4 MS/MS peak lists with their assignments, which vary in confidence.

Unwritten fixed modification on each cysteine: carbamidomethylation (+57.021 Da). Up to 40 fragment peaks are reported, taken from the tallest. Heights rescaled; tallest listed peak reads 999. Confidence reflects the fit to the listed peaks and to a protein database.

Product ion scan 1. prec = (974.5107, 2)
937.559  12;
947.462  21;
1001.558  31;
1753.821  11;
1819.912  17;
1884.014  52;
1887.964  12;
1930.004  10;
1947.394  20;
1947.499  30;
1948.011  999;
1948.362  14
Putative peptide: ADFILSYHPPIFRPM(+15.99)K
Assignment confidence: weak
Other candidates: none in contention
Assigned peaks:
937.559  12 = y8-CH4SO+;
947.462  21 = b8+;
1001.558  31 = y8+;
1753.821  11 = ?;
1819.912  17 = ?;
1884.014  52 = ?;
1887.964  12 = ?;
1930.004  10 = ?;
1947.394  20 = ?;
1947.499  30 = ?;
1948.011  999 = prec+;
1948.362  14 = ?

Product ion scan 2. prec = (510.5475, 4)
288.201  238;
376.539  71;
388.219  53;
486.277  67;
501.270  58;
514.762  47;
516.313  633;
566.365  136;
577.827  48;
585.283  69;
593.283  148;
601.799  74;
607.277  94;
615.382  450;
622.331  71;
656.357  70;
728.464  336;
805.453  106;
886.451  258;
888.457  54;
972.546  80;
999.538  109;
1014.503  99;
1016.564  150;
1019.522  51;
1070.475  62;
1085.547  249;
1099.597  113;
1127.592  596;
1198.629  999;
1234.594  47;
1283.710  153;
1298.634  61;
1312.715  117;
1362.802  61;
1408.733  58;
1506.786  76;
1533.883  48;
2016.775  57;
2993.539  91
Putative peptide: LGAEHLQHLQAILVLDLR
Assignment confidence: strong
Other candidates: none in contention
Assigned peaks:
288.201  238 = y2+;
376.539  71 = b10+++;
388.219  53 = ?;
486.277  67 = ?;
501.270  58 = ?;
514.762  47 = ?;
516.313  633 = y4+;
566.365  136 = ?;
577.827  48 = ?;
585.283  69 = ?;
593.283  148 = ?;
601.799  74 = ?;
607.277  94 = ?;
615.382  450 = y5+;
622.331  71 = ?;
656.357  70 = b12++;
728.464  336 = y6+;
805.453  106 = ?;
886.451  258 = b8+;
888.457  54 = ?;
972.546  80 = ?;
999.538  109 = b9+;
1014.503  99 = ?;
1016.564  150 = ?;
1019.522  51 = ?;
1070.475  62 = ?;
1085.547  249 = ?;
1099.597  113 = a10+;
1127.592  596 = b10+;
1198.629  999 = b11+;
1234.594  47 = ?;
1283.710  153 = ?;
1298.634  61 = ?;
1312.715  117 = ?;
1362.802  61 = ?;
1408.733  58 = ?;
1506.786  76 = ?;
1533.883  48 = ?;
2016.775  57 = ?;
2993.539  91 = ?

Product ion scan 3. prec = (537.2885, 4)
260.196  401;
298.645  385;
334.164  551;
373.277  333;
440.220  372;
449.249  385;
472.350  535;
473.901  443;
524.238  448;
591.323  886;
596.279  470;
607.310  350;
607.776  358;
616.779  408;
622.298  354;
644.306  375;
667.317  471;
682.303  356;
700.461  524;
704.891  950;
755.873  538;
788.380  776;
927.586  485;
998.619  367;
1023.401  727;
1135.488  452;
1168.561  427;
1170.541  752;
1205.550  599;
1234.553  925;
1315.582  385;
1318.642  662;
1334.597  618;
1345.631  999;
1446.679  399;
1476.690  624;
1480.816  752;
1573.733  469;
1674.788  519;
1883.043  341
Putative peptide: TPLHM(+15.99)AASEGHANIVEVLLK
Assignment confidence: very strong
Other candidates: none in contention
Assigned peaks:
260.196  401 = y2+;
298.645  385 = b5++;
334.164  551 = b6++;
373.277  333 = y3+;
440.220  372 = ?;
449.249  385 = b4+;
472.350  535 = y4+;
473.901  443 = ?;
524.238  448 = ?;
591.323  886 = ?;
596.279  470 = b5+;
607.310  350 = ?;
607.776  358 = ?;
616.779  408 = ?;
622.298  354 = ?;
644.306  375 = ?;
667.317  471 = b6+;
682.303  356 = ?;
700.461  524 = y6+;
704.891  950 = y13++;
755.873  538 = ?;
788.380  776 = ?;
927.586  485 = y8+;
998.619  367 = y9+;
1023.401  727 = ?;
1135.488  452 = ?;
1168.561  427 = ?;
1170.541  752 = ?;
1205.550  599 = ?;
1234.553  925 = ?;
1315.582  385 = b13-H2O+;
1318.642  662 = ?;
1334.597  618 = ?;
1345.631  999 = ?;
1446.679  399 = b14+;
1476.690  624 = ?;
1480.816  752 = ?;
1573.733  469 = ?;
1674.788  519 = b16+;
1883.043  341 = ?

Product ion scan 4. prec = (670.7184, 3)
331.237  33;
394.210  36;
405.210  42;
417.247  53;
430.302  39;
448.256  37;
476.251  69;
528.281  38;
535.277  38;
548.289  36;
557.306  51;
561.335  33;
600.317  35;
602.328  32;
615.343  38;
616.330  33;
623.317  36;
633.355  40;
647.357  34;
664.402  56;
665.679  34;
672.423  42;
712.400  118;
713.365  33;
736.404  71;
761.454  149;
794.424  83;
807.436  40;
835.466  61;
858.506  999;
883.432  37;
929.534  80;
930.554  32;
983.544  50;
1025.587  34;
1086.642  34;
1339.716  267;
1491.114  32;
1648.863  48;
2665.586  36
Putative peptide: VFFIGTFLGVAPPSFVAIK
Assignment confidence: strong
Other candidates: none in contention
Assigned peaks:
331.237  33 = y3+;
394.210  36 = b3+;
405.210  42 = int SFVA;
417.247  53 = int FLGV;
430.302  39 = y4+;
448.256  37 = ?;
476.251  69 = ?;
528.281  38 = int PPSFV;
535.277  38 = ?;
548.289  36 = ?;
557.306  51 = ?;
561.335  33 = ?;
600.317  35 = ?;
602.328  32 = ?;
615.343  38 = ?;
616.330  33 = ?;
623.317  36 = ?;
633.355  40 = ?;
647.357  34 = b6-H2O+;
664.402  56 = y6+;
665.679  34 = ?;
672.423  42 = ?;
712.400  118 = ?;
713.365  33 = ?;
736.404  71 = ?;
761.454  149 = y7+;
794.424  83 = b7-H2O+;
807.436  40 = ?;
835.466  61 = ?;
858.506  999 = y8+;
883.432  37 = ?;
929.534  80 = y9+;
930.554  32 = ?;
983.544  50 = ?;
1025.587  34 = ?;
1086.642  34 = ?;
1339.716  267 = ?;
1491.114  32 = ?;
1648.863  48 = ?;
2665.586  36 = ?

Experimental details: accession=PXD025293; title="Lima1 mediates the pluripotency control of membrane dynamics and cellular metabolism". Species of origin: Mus musculus. The protease here was trypsin. The instrument was timsTOF Pro. Charge deconvolution was applied to those fragments whose charge was readable.